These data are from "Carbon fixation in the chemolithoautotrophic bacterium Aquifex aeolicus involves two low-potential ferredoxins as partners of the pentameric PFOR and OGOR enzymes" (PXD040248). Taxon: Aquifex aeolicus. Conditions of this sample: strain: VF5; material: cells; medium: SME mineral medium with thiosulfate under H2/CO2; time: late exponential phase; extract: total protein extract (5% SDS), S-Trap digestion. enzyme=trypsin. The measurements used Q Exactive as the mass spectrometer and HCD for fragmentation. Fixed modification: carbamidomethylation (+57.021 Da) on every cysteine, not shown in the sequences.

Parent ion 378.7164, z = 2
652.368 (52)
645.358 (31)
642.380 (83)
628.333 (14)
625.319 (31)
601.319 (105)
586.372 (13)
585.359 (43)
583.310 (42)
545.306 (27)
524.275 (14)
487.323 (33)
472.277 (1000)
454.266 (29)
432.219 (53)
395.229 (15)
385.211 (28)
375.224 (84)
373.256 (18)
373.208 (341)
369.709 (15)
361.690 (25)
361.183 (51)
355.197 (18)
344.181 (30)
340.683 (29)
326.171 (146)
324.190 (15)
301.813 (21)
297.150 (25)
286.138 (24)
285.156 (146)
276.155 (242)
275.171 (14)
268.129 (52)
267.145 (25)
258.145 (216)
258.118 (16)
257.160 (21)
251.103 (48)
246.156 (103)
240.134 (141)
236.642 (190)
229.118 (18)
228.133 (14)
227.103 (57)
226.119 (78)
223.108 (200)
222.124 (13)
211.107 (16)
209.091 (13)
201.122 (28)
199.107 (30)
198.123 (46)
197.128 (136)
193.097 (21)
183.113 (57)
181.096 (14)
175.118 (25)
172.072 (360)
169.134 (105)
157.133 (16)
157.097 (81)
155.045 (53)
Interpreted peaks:
mz,ion
276.155,y2
375.224,y3
472.277,y4
236.642,y4^2
585.359,y5
642.380,y6
172.072,b2
285.156,b3
258.145,y2-18
454.266,y4-18
155.045,b2-17
267.145,b3-18
268.129,b3-17
257.160,a3
369.709,p-18^2
169.134,int. PV-28
197.128,int. PV
201.122,int. VE-28
211.107,int. VE-18
229.118,int. VE
326.171,int. PVE
Matches:
* NGIPVEK (confidence 99%)
Modifications: none
Share of listed intensity explained: 60%
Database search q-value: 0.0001
Source protein: Peptidoglycan associated lipoprotein (pal, O67903)
Protein positions: 167-173
Organism: Aquifex aeolicus